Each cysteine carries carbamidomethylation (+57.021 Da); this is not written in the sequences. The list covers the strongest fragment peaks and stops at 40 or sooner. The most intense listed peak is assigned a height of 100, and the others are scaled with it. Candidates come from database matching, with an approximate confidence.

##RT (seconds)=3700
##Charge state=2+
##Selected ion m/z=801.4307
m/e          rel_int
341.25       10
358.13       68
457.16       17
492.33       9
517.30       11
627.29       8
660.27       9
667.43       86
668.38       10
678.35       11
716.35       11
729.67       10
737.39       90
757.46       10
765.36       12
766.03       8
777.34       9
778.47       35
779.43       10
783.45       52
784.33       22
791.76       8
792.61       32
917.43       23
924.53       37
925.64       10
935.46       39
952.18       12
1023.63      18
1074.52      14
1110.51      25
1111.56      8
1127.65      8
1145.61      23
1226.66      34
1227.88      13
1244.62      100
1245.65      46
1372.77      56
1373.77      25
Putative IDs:
  VATGYSVEQPIVKPN: 0.99
Modifications: none; Chemical formula: C72H116N18O23; Precursor error: +0.5 ppm; Matched intensity: 73%; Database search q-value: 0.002; Protein's organism: Thermaerobacillus caldiproteolyticus; Measured neutral mass: 1600.847 Da; Peptide ends: one end was not made by the enzyme
Fragment assignments:
  341.25 y3-NH3
  358.13 y3
  457.16 y4
  492.33 b5
  660.27 b7-H2O
  667.43 y6
  668.38 y6 13C
  678.35 b7
  716.35 y13²⁺
  778.47 y7-NH3
  779.43 y7-NH3 13C
  792.61 prec-H2O²⁺
  917.43 b9-H2O
  924.53 y8
  925.64 y8 13C
  935.46 b9
  1023.63 y9
  1110.51 y10
  1111.56 y10 13C
  1127.65 b11-H2O
  1145.61 b11
  1226.66 b12-H2O
  1244.62 b12
  1245.65 b12 13C
  1372.77 b13
  1373.77 b13 13C

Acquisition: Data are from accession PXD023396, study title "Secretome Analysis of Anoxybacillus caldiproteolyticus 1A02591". The origin of the sample is Thermaerobacillus caldiproteolyticus. Sample details: strain: 1A02591; material: culture supernatant (secretome); medium: casein medium (0.3% casein, 0.2% yeast extract, artificial seawater, pH 7.5); time: 12 h growth at 55°C; extract: TCA/acetone precipitated proteins, trypsin digest; genome: JAEILW000000000. Digestion was done with trypsin. Spectra from LTQ Orbitrap Elite, fragmentation method CID. The fragment scans are low resolution (about ±0.5 m/z).